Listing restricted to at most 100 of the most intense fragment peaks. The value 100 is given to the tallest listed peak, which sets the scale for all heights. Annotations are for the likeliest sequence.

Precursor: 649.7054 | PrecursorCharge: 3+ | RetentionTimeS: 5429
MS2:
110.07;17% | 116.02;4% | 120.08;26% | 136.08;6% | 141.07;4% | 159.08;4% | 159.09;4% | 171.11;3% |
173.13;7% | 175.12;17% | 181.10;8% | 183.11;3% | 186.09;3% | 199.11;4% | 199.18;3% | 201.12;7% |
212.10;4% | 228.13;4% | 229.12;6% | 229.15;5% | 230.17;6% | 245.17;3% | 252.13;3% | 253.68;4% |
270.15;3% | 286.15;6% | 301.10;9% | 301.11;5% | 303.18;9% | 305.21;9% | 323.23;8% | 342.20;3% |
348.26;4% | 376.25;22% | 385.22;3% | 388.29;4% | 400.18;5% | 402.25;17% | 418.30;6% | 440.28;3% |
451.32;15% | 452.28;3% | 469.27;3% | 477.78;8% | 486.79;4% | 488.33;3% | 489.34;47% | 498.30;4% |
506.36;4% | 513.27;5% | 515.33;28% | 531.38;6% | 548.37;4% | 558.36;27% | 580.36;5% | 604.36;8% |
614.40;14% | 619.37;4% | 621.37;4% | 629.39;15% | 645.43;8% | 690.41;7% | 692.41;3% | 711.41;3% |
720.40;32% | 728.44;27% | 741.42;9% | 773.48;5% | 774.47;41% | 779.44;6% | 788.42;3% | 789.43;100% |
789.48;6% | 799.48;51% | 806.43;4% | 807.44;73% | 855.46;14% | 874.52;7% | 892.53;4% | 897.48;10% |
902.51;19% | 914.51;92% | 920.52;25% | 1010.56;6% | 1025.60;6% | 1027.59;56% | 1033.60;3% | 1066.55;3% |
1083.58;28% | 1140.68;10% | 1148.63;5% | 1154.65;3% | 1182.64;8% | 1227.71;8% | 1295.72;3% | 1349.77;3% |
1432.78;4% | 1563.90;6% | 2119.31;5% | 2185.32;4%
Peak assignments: 175.12 = y1 +R, 303.18 = y2 +Q, 402.25 = y3 +V, 515.33 = y4 +L, 614.40 = y5 +V, 728.44 = y6 +N, 799.48 = y7 +A, 914.51 = y8 +D, 1027.59 = y9 +L, 1140.68 = y10 +L, 1227.71 = y11 +S, 376.25 = b1 +[TMTpro]-A, 489.34 = b2 +L, 720.40 = b4 +C[Carbamidomethyl]A, 807.44 = b5 +S, 920.52 = b6 +L, 1033.60 = b7 +L, 1148.63 = b8 +D, 1432.78 = b11 +ANV, 286.15 = y2-NH3, 385.22 = y3-NH3, 498.30 = y4-NH3, 711.41 = y6-NH3, 897.48 = y8-NH3, 1010.56 = y9-NH3, 789.43 = b5-H2O, 902.51 = b6-H2O, 348.26 = a1, 621.37 = a3, 692.41 = a4, 779.44 = a5, 892.53 = a6, 141.07 = int. AS-H2O, 159.08 = int. AS, 173.13 = int. SL-CO, 183.11 = int. SL-H2O, 186.09 = int. AN, 201.12 = int. SL, 228.13 = int. VQ, 229.12 = int. LD, 301.11 = int. DAN, 342.20 = int. LLD, 400.18 = int. DANV, 440.28 = int. VLVQ, 305.21 = intact tag
Candidates:
1) [TMTpro]-ALC[Carbamidomethyl]ASLLDANVLVQR: 0.99
Modifications: a TMTpro tag on the N-terminus and carbamidomethylation on C3
Chemical formula: C78[13C]7H148N22[15N]2O25S
Error: -0.0 ppm
Bond coverage: 13 of 14
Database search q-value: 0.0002

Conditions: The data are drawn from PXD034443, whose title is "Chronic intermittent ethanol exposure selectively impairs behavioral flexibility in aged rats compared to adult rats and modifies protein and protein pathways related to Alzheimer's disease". Species of origin: Rattus norvegicus. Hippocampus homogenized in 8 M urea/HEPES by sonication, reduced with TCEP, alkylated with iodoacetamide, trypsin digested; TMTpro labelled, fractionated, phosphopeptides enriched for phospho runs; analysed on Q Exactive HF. Sample details: material: hippocampus; time: young adult (8 weeks old at start); tmt mix: ethanol gavage and water gavage rats; fraction: 12. Protease: trypsin. Spectra from Q Exactive HF.